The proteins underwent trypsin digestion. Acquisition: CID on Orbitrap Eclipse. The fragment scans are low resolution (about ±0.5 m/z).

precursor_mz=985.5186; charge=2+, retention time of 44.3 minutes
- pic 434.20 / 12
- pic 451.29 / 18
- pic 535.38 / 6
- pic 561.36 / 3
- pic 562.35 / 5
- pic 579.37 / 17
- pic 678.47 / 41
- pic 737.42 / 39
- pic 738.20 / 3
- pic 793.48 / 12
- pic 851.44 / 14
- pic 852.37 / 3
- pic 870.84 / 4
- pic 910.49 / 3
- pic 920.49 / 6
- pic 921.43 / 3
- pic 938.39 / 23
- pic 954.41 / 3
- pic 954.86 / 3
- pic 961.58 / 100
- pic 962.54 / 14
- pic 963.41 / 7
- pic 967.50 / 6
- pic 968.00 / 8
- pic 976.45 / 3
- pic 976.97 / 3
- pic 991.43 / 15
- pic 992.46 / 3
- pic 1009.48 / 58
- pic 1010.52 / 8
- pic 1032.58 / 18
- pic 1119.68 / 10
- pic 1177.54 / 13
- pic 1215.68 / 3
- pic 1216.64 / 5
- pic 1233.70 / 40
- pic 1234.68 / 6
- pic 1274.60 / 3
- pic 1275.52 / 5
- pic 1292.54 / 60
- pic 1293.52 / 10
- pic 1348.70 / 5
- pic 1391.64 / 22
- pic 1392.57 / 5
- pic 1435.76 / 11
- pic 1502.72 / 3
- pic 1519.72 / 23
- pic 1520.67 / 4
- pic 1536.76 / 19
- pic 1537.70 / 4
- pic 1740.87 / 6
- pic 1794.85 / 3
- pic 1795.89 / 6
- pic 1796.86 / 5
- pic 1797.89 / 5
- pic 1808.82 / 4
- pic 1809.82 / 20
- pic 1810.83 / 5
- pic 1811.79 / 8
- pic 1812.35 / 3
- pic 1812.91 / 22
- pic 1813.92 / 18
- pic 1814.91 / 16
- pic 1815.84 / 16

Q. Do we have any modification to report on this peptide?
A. Modified: yes (a TMTpro tag on the N-terminus and a TMTpro tag on K13).

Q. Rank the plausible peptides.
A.
* (tmtpro)-ETSDNSAPADVQK(tmtpro) - high

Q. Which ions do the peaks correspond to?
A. b1 = 434.20; y1 = 451.29; b2 = 535.38; y2-H2O = 561.36; y2-NH3 = 562.35; y2 = 579.37; y3 = 678.47; b4 = 737.42; y4 = 793.48; b5 = 851.44; b5 M+1 = 852.37; a6 = 910.49; b6-H2O = 920.49; b6 = 938.39; y6 = 961.58; y6 M+1 = 962.54; prec-H2O 2+ = 976.45; b7-H2O = 991.43; b7 = 1009.48; b7 M+1 = 1010.52; y7 = 1032.58; y8 = 1119.68; b9 = 1177.54; y9-H2O = 1215.68; y9-NH3 = 1216.64; y9 = 1233.70; y9 M+1 = 1234.68; b10-H2O = 1274.60; b10-NH3 = 1275.52; b10 = 1292.54; b10 M+1 = 1293.52; y10 = 1348.70; b11 = 1391.64; b11 M+1 = 1392.57; y11 = 1435.76; b12-NH3 = 1502.72; b12 = 1519.72; b12 M+1 = 1520.67; y12 = 1536.76; y12 M+1 = 1537.70